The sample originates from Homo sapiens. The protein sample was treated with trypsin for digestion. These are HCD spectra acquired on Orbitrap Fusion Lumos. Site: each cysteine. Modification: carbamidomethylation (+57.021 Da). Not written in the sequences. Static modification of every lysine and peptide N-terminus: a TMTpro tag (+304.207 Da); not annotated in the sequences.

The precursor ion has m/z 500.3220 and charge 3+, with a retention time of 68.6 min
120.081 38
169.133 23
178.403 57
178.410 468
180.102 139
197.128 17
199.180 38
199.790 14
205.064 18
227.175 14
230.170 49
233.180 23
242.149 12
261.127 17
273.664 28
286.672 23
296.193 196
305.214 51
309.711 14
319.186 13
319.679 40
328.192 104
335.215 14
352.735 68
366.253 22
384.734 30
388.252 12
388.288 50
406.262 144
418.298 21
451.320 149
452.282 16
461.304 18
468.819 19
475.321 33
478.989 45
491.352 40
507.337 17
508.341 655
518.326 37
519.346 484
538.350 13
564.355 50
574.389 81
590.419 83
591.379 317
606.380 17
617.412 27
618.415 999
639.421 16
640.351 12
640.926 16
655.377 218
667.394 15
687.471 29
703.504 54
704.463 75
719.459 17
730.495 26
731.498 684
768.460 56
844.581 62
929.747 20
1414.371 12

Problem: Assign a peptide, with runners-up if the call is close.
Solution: TLVLLM[Oxidation]GK, probability 99%

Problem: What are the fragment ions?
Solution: b3 618.415, b4 731.498, y2 508.341, b2 519.346, y3-CH4SO 591.379, y3 655.377, y3-CH4SO²⁺ 296.193, y1 451.320, b1 406.262, y3²⁺ 328.192, a3 590.419, y4-CH4SO 704.463, y4-CH4SO²⁺ 352.735, b5 844.581, y4 768.460, a4 703.504, cleaved tag 305.214, precursor-CH4SO³⁺ 478.989, y3-NH3²⁺ 319.679, a2 491.352, internal-LL-CO 199.180, y4²⁺ 384.734, internal-M[Oxidation]G 205.064, internal-LM[Oxidation] 261.127, internal-LL 227.175

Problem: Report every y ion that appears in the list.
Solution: y1, y2, y3 and y4.

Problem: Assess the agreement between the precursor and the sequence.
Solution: A theoretical m/z of 500.3223 puts the error at -0.5 ppm.

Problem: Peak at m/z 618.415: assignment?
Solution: m/z 618.415 is labelled b3, which refers to the first 3 residues (TLV), charge 1+.